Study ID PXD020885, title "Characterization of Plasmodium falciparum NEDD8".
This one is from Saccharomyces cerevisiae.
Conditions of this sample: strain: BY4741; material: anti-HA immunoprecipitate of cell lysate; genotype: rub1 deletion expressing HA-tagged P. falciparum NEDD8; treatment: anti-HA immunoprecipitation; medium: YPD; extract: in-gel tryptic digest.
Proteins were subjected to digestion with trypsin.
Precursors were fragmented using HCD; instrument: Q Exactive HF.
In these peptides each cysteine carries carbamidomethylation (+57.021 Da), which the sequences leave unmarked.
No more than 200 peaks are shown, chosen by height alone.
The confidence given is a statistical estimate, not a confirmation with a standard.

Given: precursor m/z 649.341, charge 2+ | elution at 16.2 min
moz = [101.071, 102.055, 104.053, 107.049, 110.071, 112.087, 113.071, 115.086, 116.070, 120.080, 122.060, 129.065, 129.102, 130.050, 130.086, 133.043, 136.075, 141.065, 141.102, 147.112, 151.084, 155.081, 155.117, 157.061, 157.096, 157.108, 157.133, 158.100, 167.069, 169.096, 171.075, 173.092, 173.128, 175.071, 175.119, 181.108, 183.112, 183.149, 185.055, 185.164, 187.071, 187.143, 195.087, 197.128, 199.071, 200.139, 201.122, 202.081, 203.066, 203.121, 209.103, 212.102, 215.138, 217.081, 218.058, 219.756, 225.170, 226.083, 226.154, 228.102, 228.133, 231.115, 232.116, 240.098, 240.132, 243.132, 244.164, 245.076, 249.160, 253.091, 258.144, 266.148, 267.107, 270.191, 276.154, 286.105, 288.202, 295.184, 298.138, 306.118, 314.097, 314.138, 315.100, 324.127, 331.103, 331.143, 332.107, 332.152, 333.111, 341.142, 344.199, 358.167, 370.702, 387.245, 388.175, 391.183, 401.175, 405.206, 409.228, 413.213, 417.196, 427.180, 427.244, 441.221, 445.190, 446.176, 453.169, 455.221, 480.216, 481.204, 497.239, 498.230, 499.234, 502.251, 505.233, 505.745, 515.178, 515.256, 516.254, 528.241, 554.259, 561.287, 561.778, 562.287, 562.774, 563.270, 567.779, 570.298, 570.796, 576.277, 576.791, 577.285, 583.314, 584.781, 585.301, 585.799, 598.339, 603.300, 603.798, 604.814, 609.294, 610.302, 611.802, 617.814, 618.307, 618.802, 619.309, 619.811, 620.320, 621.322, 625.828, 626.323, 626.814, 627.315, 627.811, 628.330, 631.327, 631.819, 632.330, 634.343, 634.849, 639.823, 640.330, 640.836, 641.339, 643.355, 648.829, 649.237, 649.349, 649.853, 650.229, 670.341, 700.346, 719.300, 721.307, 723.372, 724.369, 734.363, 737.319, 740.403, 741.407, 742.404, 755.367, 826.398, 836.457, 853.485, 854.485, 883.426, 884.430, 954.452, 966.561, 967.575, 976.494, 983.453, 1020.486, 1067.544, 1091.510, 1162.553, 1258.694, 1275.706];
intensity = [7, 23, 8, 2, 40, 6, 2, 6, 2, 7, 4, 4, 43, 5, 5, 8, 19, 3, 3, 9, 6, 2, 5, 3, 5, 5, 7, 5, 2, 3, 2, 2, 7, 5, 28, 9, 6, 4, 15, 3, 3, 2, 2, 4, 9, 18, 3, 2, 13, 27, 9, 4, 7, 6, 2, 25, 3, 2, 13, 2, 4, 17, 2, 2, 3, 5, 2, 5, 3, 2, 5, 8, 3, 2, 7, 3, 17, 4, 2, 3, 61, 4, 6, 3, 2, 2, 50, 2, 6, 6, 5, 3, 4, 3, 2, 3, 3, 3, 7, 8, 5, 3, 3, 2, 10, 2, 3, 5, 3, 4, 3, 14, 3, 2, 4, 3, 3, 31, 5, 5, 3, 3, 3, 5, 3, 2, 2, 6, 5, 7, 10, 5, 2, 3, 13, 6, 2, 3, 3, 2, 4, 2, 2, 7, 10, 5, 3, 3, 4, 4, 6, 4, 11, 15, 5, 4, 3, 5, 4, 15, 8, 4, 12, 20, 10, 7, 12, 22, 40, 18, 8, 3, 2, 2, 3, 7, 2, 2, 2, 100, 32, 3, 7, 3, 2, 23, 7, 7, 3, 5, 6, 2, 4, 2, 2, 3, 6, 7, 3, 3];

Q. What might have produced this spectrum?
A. MVLAGAGAVDHEK (prob. 90%)

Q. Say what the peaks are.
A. {"147.112": "y1", "276.154": "y2", "413.213": "y3", "528.241": "y4", "627.315": "y5", "755.367": "y7", "826.398": "y8", "883.426": "y9", "954.452": "y10", "1067.544": "y11", "231.115": "b2", "344.199": "b3", "576.277": "b12++", "129.102": "y1-H2O", "130.086": "y1-NH3", "258.144": "y2-H2O", "609.294": "y5-H2O", "203.121": "a2", "640.330": "prec-H2O++", "102.055": "immonium E", "104.053": "immonium M", "110.071": "immonium H", "232.116": "b2 13C", "610.302": "y5-H2O 13C", "884.430": "y9 13C"}

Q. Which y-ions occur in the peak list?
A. y1, y2, y3, y4, y5, y7, y8, y9, y10 and y11.